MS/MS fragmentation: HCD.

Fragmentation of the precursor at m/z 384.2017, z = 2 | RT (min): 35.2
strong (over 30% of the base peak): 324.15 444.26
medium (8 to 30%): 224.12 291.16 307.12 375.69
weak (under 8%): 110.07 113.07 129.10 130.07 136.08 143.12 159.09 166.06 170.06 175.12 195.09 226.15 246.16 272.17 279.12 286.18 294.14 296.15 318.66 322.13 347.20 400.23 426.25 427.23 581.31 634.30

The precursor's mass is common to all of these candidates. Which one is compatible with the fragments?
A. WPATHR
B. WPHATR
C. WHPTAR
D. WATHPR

Chosen: C (WHPTAR).

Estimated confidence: 0.99
Fragment assignments: 110.07 = imm. H, 159.09 = imm. W, 175.12 = y_1, 246.16 = y_2, 291.16 = y_5²⁺, 296.15 = a_2, 324.15 = b_2, 347.20 = y_3, 375.69 = p-NH3²⁺, 426.25 = y_4-H2O, 427.23 = y_4-NH3, 444.26 = y_4, 581.31 = y_5